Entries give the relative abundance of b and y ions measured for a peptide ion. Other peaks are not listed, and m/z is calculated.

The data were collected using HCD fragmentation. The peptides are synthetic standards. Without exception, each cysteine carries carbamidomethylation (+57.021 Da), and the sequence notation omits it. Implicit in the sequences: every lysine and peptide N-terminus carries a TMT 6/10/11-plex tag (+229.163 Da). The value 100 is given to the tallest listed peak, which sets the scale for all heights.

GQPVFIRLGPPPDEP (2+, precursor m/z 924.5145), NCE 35
802.462=100% b13²⁺
415.250=32% b2
512.303=17% b3
1433.779=17% y13
866.983=16% b14²⁺
287.192=15% b1
1336.726=15% y12
554.246=13% y5
696.422=13% b11²⁺
457.193=9% y4
611.371=8% b4
647.895=8% b10²⁺
651.298=8% y6
514.316=5% b7²⁺
758.440=5% b5
871.524=5% b6
1197.731=5% b9
599.369=4% b9²⁺
1237.658=4% y11

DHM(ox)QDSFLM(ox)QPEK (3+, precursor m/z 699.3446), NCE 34
602.371=100% y3
480.208=38% b6²⁺
376.276=28% y1
436.692=27% b5²⁺
553.742=23% b7²⁺
505.318=15% y2
301.689=12% y3²⁺
482.256=11% b2
610.284=11% b8²⁺
730.430=10% y4
379.179=8% b4²⁺
683.802=7% b9²⁺
345.197=5% b1
629.291=5% b3
877.465=5% y5
1106.477=5% b7
872.377=4% b5
959.409=4% b6
315.149=3% b3²⁺
1219.562=3% b8
757.350=2% b4
747.831=1% b10²⁺
990.549=1% y6

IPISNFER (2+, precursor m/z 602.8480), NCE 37
862.442=100% y7
343.254=62% b1
175.119=34% y1
754.466=12% b5
553.391=9% b3
652.305=8% y5
640.423=5% b4
1030.577=5% b7
765.389=4% y6
901.534=3% b6
304.162=2% y2
431.725=2% y7²⁺
440.307=2% b2
451.230=2% y3
565.273=2% y4

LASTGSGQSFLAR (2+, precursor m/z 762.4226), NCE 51
175.119=100% y1
343.254=89% b1
414.291=52% b2
501.323=38% b3
659.393=34% b5
602.371=23% b4
746.425=22% b6
803.446=16% b7
246.156=15% y2
931.505=8% b8
359.240=7% y3
506.309=6% y4
593.341=5% y5
922.474=3% y9
721.399=2% y6
1018.537=2% b9
1181.591=1% y12

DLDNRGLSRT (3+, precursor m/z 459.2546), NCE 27
402.228=100% y7²⁺
573.308=67% b3
516.283=5% y9²⁺
533.304=5% y5
345.197=4% b1
363.199=2% y3
422.230=2% b5²⁺
458.281=2% b2
507.283=2% b7²⁺
120.066=1% y1
550.799=1% b8²⁺

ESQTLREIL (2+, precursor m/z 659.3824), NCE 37
537.293=100% b7²⁺
675.351=82% b4
472.772=74% b6²⁺
593.835=63% b8²⁺
359.213=54% b1
959.552=53% y8
574.303=48% b3
788.435=42% b5
446.245=16% b2
530.330=16% y4
643.414=15% y5
132.102=14% y1
245.186=14% y2
872.520=14% y7
744.461=12% y6

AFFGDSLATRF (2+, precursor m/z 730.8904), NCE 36
694.388=100% y6
767.393=85% b5
854.425=56% b6
301.207=39% b1
967.509=33% b7
1013.505=31% y9
1160.573=31% y10
448.276=26% b2
1038.546=22% b8
866.437=20% y8
595.344=17% b3
648.351=15% b10²⁺
166.086=7% y1
607.356=7% y5
652.366=7% b4
809.415=7% y7
1139.593=7% b9
494.272=6% y4
423.235=4% y3
322.187=2% y2

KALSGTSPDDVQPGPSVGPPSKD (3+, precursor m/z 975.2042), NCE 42
715.898=100% b10²⁺
829.462=96% y6
772.440=74% y5
675.387=61% y4
587.428=50% b1
552.345=32% b7²⁺
508.829=29% b6²⁺
658.465=21% b2
386.724=20% y5²⁺
771.549=20% b3
1430.789=20% b10
491.303=17% y2
578.335=16% y3
658.385=16% b9²⁺
458.305=14% b5²⁺
386.278=13% b3²⁺
429.794=13% b4²⁺
1103.682=13% b7
858.581=12% b4
928.530=12% y7
1016.650=12% b6
915.603=11% b5
329.736=10% b2²⁺
1266.689=9% y11
338.197=8% y4²⁺
765.432=7% b11²⁺
1112.615=7% y9
1169.636=6% y10
1315.762=6% b9
1015.562=5% y8
294.218=3% b1²⁺
633.848=2% y11²⁺
697.878=2% y12²⁺
1529.858=2% b11
415.234=1% y6²⁺
556.811=1% y9²⁺
1657.916=1% b12